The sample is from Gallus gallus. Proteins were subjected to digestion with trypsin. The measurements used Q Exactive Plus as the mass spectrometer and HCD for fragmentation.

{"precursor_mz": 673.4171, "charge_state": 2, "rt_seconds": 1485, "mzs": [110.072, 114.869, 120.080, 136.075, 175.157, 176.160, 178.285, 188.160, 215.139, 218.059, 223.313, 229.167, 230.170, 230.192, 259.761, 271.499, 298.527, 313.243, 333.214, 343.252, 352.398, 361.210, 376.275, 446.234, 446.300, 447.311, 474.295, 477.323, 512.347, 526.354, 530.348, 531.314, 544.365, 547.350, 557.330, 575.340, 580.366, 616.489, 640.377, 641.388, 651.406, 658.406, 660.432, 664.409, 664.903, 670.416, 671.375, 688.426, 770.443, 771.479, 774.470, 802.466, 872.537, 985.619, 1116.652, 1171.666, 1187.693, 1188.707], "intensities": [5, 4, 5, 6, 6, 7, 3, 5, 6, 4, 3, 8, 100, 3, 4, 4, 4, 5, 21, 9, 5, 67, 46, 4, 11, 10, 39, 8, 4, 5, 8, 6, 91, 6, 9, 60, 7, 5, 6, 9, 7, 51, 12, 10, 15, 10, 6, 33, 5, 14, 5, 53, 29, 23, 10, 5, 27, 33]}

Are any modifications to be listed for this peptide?
Yes. Mods: a TMT 6/10/11-plex tag on the N-terminus and a TMT 6/10/11-plex tag on K8.

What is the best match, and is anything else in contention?
(+229.16)-MLTINPAK(+229.16) (99%)

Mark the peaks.
215.139,int(LT)
230.170,intact tag
333.214,a1
361.210,b1
376.275,y1
446.300,a2
447.311,y2
474.295,b2
526.354,y3-H2O
544.365,y3
547.350,a3
557.330,b3-H2O
575.340,b3
658.406,y4
660.432,a4
664.409,precursor-H2O²⁺
664.903,precursor-NH3²⁺
670.416,b4-H2O
688.426,b4
774.470,a5
802.466,b5
872.537,y6
985.619,y7

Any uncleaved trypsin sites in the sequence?
Missed sites: 0.

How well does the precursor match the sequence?
theoretical_mz=673.4175; error=-0.6 ppm.

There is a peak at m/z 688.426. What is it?
The ion observed at m/z 688.426 is b4. It represents the first 4 residues (MLTI), charge 1+.